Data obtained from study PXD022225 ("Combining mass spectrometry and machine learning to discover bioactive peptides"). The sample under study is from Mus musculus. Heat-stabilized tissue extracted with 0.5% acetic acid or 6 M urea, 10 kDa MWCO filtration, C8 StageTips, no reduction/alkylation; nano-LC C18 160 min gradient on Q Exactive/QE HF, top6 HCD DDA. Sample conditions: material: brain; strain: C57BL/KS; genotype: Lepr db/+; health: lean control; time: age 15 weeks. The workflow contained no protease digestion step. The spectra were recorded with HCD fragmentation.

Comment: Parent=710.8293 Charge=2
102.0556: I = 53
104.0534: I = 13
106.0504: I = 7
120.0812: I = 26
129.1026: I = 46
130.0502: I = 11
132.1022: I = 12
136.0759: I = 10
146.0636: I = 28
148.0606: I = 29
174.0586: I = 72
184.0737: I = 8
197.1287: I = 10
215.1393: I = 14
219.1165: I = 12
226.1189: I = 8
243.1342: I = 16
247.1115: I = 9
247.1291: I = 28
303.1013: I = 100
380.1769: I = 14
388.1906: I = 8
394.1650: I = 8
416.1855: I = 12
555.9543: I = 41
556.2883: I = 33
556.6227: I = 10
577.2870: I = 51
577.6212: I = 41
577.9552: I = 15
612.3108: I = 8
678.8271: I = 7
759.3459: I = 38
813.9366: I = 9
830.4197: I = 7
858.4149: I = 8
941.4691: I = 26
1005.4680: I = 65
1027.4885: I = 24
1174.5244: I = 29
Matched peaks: 148.0606 [y1 +E], 247.1291 [y2 +V], 394.1650 [y3 +M(+15.99)], 1005.4680 [y8], 174.0586 [b1 +(+42.01)-M], 303.1013 [b2 +E], 416.1855 [b3 +I], 1027.4885 [b8], 1174.5244 [b9 +M(+15.99)], 130.0502 [y1-H2O], 941.4691 [y8-CH4SO], 146.0636 [a1], 388.1906 [a3], 678.8271 [prec-CH4SO++], 215.1393 [EI-CO internal], 219.1165 [M(+15.99)V-CO internal], 243.1342 [EI internal], 247.1115 [M(+15.99)V internal], 612.3108 [PRQTE internal], 759.3459 [PRQTEM(+15.99) internal], 102.0556 [Imm-E], 104.0534 [Imm-M]
Ranking:
1. (+42.01)-MEIPRQTEM(+15.99)VE - 0.99
Calculated monoisotopic mass: 1419.6374 Da
Error: +4.7 ppm
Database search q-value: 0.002
Protein: Sodium-coupled neutral amino acid transporter 3 (Slc38a3, Q9DCP2)
Location: 1-11
Species: Mus musculus
Residues whose order the peaks leave open: P4-E8